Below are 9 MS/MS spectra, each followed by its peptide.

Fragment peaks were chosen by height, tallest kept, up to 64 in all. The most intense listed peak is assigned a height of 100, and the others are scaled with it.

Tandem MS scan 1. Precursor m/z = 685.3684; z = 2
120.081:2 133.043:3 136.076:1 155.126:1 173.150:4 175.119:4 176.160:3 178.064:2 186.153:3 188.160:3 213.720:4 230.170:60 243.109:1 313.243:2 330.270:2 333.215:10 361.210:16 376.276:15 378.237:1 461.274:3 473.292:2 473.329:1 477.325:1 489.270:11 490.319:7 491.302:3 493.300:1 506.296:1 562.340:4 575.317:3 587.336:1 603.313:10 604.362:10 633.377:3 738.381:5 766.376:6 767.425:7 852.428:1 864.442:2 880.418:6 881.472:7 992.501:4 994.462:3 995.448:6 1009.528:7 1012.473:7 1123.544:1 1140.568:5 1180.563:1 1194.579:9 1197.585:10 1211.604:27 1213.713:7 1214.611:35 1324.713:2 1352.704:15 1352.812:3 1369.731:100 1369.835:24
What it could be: {"[TMT6plex]-MQNYNNK[TMT6plex]": "high, 99%"}
Labelled peaks: y1+ 376.28, y2+ 490.32, y3+ 604.36, y4+ 767.43, y5+ 881.47, y6+ 1009.53, b1+ 361.21, b2+ 489.27, b3+ 603.31, b4+ 766.38, b5+ 880.42, b6+ 994.46, y2-NH3+ 473.29, y3-NH3+ 587.34, y5-NH3+ 864.44, y6-NH3+ 992.50, a1+ 333.22, a2+ 461.27, a3+ 575.32, a4+ 738.38, a5+ 852.43, precursor+ 1369.73, immonium Y 136.08, cleaved tag 230.17

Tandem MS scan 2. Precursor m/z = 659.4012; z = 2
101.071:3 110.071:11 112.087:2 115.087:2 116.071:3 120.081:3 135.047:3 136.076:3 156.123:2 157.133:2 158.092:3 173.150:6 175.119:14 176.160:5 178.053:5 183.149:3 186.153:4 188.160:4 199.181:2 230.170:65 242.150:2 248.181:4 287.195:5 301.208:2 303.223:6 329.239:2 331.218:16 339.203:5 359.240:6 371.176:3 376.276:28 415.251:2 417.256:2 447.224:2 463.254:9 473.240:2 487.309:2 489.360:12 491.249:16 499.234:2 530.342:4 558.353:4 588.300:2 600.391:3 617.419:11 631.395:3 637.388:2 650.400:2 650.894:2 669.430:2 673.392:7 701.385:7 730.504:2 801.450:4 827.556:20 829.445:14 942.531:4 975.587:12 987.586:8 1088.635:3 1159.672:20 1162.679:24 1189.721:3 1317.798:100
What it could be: {"[TMT6plex]-TC[Carbamidomethyl]PIQIK[TMT6plex]": "high, 99%"}
Labelled peaks: y1+ 376.28, y2+ 489.36, y3+ 617.42, y4+ 730.50, y5+ 827.56, y6+ 987.59, b1+ 331.22, b2+ 491.25, b3+ 588.30, b4+ 701.39, b5+ 829.45, b6+ 942.53, y3-NH3+ 600.39, b2-H2O+ 473.24, a1+ 303.22, a2+ 463.25, a4+ 673.39, a5+ 801.45, precursor-H2O++ 650.40, precursor-NH3++ 650.89, precursor+ 1317.80, PIQ internal 339.20, C[Carbamidomethyl]PI internal 371.18, C[Carbamidomethyl]PIQ internal 499.23, immonium Q 101.07, cleaved tag 230.17

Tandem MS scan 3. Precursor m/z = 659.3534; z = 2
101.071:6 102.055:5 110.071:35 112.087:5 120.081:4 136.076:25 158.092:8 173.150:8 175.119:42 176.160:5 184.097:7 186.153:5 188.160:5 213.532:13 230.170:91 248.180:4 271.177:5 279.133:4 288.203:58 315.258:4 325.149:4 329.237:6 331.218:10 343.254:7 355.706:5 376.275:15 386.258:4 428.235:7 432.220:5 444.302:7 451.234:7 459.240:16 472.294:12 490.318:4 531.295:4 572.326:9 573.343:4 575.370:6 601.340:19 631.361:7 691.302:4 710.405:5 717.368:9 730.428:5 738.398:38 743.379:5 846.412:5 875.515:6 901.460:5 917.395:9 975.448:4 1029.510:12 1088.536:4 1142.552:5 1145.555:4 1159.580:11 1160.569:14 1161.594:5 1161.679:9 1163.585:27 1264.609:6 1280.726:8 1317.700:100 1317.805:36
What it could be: {"[TMT6plex]-LEEHYELR": "high, 99%"}
Labelled peaks: y1+ 175.12, y2+ 288.20, y5+ 717.37, y6+ 846.41, y7+ 975.45, b1+ 343.25, b2+ 472.29, b3+ 601.34, b4+ 738.40, b5+ 901.46, b5++ 451.23, y1-NH3+ 158.09, y2-NH3+ 271.18, a1+ 315.26, a2+ 444.30, a3+ 573.34, a4+ 710.41, precursor+ 1317.70, immonium E 102.06, immonium H 110.07, immonium R-NH3 112.09, immonium Y 136.08, cleaved tag 230.17

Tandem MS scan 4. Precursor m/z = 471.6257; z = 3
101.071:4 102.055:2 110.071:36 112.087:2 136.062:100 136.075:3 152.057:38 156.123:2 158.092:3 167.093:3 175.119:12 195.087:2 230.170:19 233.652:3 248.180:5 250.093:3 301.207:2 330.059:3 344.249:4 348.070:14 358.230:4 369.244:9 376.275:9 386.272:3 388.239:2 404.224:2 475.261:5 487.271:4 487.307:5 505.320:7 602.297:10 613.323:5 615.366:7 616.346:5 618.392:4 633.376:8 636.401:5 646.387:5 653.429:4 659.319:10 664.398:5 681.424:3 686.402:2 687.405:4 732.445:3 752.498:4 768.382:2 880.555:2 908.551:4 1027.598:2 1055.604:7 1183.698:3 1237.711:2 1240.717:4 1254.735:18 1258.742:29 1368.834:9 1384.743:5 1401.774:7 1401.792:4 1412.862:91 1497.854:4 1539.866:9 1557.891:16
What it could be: {"[TMT6plex]-RPPTVQEK[TMT6plex]": "fairly high, 90%"}
Labelled peaks: y1+ 376.28, y2+ 505.32, y3+ 633.38, y4+ 732.45, y7+ 1027.60, b1+ 386.27, b4+ 681.42, b6+ 908.55, y2-H2O+ 487.31, y3-H2O+ 615.37, y3-NH3+ 616.35, b2-NH3++ 233.65, b4-NH3+ 664.40, a4+ 653.43, a6+ 880.56, precursor+ 1412.86, immonium Q 101.07, immonium E 102.06, immonium R-NH3 112.09, cleaved tag 230.17

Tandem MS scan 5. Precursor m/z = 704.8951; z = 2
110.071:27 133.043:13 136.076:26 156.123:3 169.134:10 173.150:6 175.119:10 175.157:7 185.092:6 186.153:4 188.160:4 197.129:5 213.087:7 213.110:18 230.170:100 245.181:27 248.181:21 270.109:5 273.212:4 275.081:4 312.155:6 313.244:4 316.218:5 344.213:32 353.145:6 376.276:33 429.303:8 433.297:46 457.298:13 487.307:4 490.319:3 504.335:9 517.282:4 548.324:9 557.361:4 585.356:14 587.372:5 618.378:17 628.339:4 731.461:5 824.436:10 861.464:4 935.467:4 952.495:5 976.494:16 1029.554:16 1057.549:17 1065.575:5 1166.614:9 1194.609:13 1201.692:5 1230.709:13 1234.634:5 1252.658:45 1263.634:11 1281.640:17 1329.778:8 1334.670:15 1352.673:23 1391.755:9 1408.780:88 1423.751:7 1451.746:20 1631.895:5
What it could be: {"[TMT6plex]-NLQFEDGK[TMT6plex]": "high, 99%"}
Labelled peaks: y1+ 376.28, y2+ 433.30, y3+ 548.32, y5+ 824.44, y6+ 952.50, y7+ 1065.58, b1+ 344.21, b2+ 457.30, b3+ 585.36, b5+ 861.46, b6+ 976.49, y6-NH3+ 935.47, a1+ 316.22, a2+ 429.30, a3+ 557.36, precursor+ 1408.78, cleaved tag 230.17

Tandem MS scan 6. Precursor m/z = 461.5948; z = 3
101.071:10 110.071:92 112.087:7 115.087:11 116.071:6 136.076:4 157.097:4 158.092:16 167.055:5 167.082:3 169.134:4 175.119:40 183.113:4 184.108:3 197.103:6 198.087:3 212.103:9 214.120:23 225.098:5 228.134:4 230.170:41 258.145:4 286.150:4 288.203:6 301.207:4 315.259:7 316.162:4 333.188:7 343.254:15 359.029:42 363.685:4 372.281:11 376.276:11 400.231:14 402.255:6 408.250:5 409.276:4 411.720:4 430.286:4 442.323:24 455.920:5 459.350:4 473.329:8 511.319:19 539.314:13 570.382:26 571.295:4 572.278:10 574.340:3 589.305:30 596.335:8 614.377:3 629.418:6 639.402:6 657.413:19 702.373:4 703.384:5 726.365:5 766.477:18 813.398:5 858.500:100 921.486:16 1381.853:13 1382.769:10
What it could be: {"[TMT6plex]-IVQSHQQTGR": "high, 99%"}
Labelled peaks: y1+ 175.12, y3+ 333.19, y5+ 589.31, y6+ 726.37, y6++ 363.69, y7+ 813.40, b1+ 343.25, b2+ 442.32, b3+ 570.38, b4+ 657.41, y1-NH3+ 158.09, y3-NH3+ 316.16, y5-H2O+ 571.30, y5-NH3+ 572.28, y5-H2O++ 286.15, b4-H2O+ 639.40, a1+ 315.26, a4+ 629.42, precursor-NH3+++ 455.92, precursor+ 1382.77, immonium Q 101.07, immonium H 110.07, immonium R-NH3 112.09, cleaved tag 230.17

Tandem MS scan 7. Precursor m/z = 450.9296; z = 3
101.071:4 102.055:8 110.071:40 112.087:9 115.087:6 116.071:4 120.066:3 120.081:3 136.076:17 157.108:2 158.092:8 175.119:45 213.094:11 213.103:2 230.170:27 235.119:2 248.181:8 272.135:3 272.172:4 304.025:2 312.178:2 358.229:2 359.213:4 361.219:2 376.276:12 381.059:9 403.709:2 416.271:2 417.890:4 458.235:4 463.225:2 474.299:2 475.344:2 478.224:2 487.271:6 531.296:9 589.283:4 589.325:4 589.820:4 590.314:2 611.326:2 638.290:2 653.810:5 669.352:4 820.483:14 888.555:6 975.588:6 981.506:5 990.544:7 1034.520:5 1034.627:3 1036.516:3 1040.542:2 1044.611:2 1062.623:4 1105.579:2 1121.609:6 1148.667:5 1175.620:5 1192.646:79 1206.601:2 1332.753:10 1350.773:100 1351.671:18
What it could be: {"[TMT6plex]-SVDK[TMT6plex]SSNR": "high, 99%"}
Labelled peaks: y1+ 175.12, y4+ 463.23, y5+ 820.48, b2+ 416.27, b3+ 531.30, b4+ 888.56, b5+ 975.59, b6+ 1062.62, y1-H2O+ 157.11, y1-NH3+ 158.09, y2-NH3+ 272.14, b6-H2O+ 1044.61, a6+ 1034.63, precursor+ 1350.77, immonium R-NH3 112.09, cleaved tag 230.17

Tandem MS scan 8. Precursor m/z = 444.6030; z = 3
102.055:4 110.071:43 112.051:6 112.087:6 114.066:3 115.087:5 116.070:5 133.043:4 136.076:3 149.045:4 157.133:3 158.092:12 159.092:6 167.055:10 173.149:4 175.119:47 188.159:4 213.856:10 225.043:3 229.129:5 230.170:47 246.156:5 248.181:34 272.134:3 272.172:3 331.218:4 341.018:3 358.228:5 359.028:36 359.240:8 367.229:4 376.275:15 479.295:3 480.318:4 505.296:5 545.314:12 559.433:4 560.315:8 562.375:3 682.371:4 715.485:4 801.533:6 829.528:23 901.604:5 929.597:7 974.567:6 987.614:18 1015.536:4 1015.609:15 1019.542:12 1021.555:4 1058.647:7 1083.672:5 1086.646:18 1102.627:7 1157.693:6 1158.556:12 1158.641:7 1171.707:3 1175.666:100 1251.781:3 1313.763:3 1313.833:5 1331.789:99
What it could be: {"[TMT6plex]-QK[TMT6plex]NWAAR": "high, 99%"}
Labelled peaks: y1+ 175.12, y2+ 246.16, y6+ 974.57, b1+ 358.23, b2+ 715.49, b3+ 829.53, b4+ 1015.61, b5+ 1086.65, b6+ 1157.69, y1-NH3+ 158.09, y2-NH3+ 229.13, a3+ 801.53, a4+ 987.61, a5+ 1058.65, precursor+ 1331.79, immonium R-NH3 112.09, immonium W 159.09, cleaved tag 230.17

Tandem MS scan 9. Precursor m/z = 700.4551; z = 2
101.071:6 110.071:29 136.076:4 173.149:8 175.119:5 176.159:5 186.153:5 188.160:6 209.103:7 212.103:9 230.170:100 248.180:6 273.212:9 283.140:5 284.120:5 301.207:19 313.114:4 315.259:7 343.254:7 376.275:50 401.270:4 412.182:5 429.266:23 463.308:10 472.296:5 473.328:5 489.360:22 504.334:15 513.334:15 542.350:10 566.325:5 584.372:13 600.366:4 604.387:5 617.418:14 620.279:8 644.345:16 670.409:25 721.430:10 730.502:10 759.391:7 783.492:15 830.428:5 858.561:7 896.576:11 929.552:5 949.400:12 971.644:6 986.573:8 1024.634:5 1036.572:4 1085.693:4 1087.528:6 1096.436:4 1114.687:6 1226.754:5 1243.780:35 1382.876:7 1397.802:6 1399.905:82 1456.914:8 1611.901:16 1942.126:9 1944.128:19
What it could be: {"[TMT6plex]-AQLQLLQK[TMT6plex]": "high, 99%"}
Labelled peaks: y1+ 376.28, y2+ 504.33, y3+ 617.42, y4+ 730.50, y5+ 858.56, y6+ 971.64, b1+ 301.21, b2+ 429.27, b3+ 542.35, b4+ 670.41, b5+ 783.49, b6+ 896.58, b7+ 1024.63, a1+ 273.21, a2+ 401.27, precursor+ 1399.91, immonium Q 101.07, cleaved tag 230.17

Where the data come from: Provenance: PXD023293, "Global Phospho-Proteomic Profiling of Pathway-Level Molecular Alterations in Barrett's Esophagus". In terms of species, the sample is from Homo sapiens. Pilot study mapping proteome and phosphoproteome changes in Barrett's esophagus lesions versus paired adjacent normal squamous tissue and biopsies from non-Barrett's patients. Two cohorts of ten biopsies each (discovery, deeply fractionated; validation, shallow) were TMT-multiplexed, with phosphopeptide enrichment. Enzyme used for proteolysis: trypsin. The instrument was Q Exactive HF-X. Peaks come from MaxQuant's processed lists, in which most multiply charged fragments are given as 1+.